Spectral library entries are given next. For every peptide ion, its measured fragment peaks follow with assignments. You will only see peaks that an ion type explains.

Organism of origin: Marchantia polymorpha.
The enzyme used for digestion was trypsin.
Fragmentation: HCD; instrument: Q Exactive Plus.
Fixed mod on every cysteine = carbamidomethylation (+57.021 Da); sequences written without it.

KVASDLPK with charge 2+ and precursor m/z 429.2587
(729.412,23%) = y(7)+
(630.345,33%) = y(6)+
(614.351,7%) = b(6)+
(597.326,3%) = b(6)-NH3+
(559.304,3%) = y(5)+
(501.262,4%) = b(5)+
(420.745,12%) = prec-NH3++
(387.188,4%) = int ASDL
(357.250,5%) = y(3)+
(274.103,4%) = int ASD
(244.165,36%) = y(2)+
(228.170,3%) = b(2)+
(226.155,7%) = y(2)-H2O+
(211.143,4%) = b(2)-NH3+
(147.113,28%) = y(1)+
(130.086,17%) = y(1)-NH3+
(129.102,100%) = y(1)-H2O+
(101.108,6%) = a(1)+
Estimated confidence: 0.99

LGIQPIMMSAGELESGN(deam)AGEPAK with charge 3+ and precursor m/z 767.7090
(1228.602,24%) = b(12)+
(1099.559,8%) = b(11)+
(1073.512,14%) = y(11)+
(960.425,38%) = y(10)+
(942.405,9%) = y(10)-H2O+
(884.468,13%) = b(8)+
(831.381,65%) = y(9)+
(753.432,16%) = b(7)+
(744.350,39%) = y(8)+
(687.330,19%) = y(7)+
(622.390,13%) = b(6)+
(572.302,34%) = y(6)+
(501.264,28%) = y(5)+
(412.254,33%) = b(4)+
(395.228,10%) = b(4)-NH3+
(345.138,9%) = int SAGE
(342.182,10%) = int PIM
(315.201,100%) = y(3)+
(299.170,12%) = int GIQ
(284.195,15%) = b(3)+
(243.132,21%) = int EL
(242.149,12%) = int IQ
(218.149,11%) = y(2)+
(216.097,12%) = int SAG
(215.138,13%) = int EL-CO
(211.143,14%) = int PI
(187.071,19%) = int GE
(183.149,15%) = int PI-CO
(159.076,9%) = int SA
(147.112,20%) = y(1)+
(130.086,9%) = y(1)-NH3+
(129.102,9%) = y(1)-H2O+
(102.055,19%) = imm E
(101.071,8%) = imm Q
Estimated confidence: 0.99

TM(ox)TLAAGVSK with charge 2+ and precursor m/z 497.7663
(784.420,23%) = b(9)-CH4SO+
(746.436,100%) = y(8)+
(728.426,17%) = y(8)-H2O+
(645.391,42%) = y(7)+
(532.308,61%) = y(6)+
(461.270,39%) = y(5)+
(390.235,25%) = y(4)+
(299.172,14%) = int AAGV
(249.089,56%) = b(2)+
(234.145,44%) = y(2)+
(228.133,14%) = int AGV
(185.092,24%) = b(2)-CH4SO+
(147.112,68%) = y(1)+
(130.086,30%) = y(1)-NH3+
(129.102,78%) = y(1)-H2O+
Estimated confidence: 0.99

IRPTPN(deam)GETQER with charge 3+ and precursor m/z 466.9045
(931.402,13%) = y(8)+
(866.436,14%) = b(8)+
(834.358,59%) = y(7)+
(817.335,13%) = y(7)-NH3+
(816.344,18%) = y(7)-H2O+
(737.390,38%) = b(7)+
(719.322,43%) = y(6)+
(680.373,21%) = b(6)+
(662.306,27%) = y(5)+
(533.269,100%) = y(4)+
(457.203,20%) = y(8)-H2O++
(450.282,36%) = b(4)-H2O+
(432.221,47%) = y(3)+
(415.191,15%) = y(3)-NH3+
(304.162,23%) = y(2)+
(283.175,15%) = b(5)++
(270.190,52%) = b(2)+
(270.108,13%) = int PN(deam)G
(253.165,85%) = b(2)-NH3+
(213.086,31%) = int PN(deam)
(199.107,14%) = int PT
(175.119,93%) = y(1)+
(171.113,40%) = int PT-CO
(158.092,13%) = y(1)-NH3+
(102.055,28%) = imm E
(101.071,19%) = imm Q
Estimated confidence: 0.99

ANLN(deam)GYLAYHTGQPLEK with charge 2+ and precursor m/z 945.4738
(1591.772,32%) = y(14)+
(1420.719,8%) = y(12)+ isotope
(1419.714,8%) = y(12)+
(1404.648,22%) = b(13)+
(1256.654,27%) = y(11)+
(1219.571,10%) = b(11)+
(1143.575,46%) = y(10)+
(1118.521,8%) = b(10)+
(1072.540,43%) = y(9)+
(936.964,26%) = prec-NH3++
(936.464,16%) = prec-H2O++
(909.474,41%) = y(8)+
(891.464,5%) = y(8)-H2O+
(852.930,27%) = y(15)++
(801.378,5%) = b(8)-NH3+
(796.387,36%) = y(14)++
(787.884,7%) = y(14)-H2O++ isotope
(787.375,5%) = y(14)-H2O++
(772.416,29%) = y(7)+
(738.876,37%) = y(13)++
(730.341,12%) = b(7)-NH3+
(710.367,8%) = y(12)++
(671.368,22%) = y(6)+
(634.279,5%) = b(6)+
(628.835,6%) = y(11)++
(617.252,12%) = b(6)-NH3+
(606.287,6%) = a(6)+
(597.315,5%) = y(5)-NH3+
(486.290,73%) = y(4)+
(454.192,10%) = b(5)-NH3+
(449.203,7%) = int LN(deam)GY
(424.194,5%) = int HTGQ
(389.239,5%) = y(3)+
(340.186,13%) = int PLE
(336.117,10%) = int N(deam)GY
(299.171,16%) = b(3)+
(276.154,19%) = y(2)+
(271.176,5%) = a(3)+
(258.144,16%) = y(2)-H2O+
(186.087,100%) = b(2)+
(169.059,12%) = b(2)-NH3+
(147.112,23%) = y(1)+
(136.075,10%) = imm Y
(130.086,9%) = y(1)-NH3+
(129.102,13%) = y(1)-H2O+
Estimated confidence: 0.99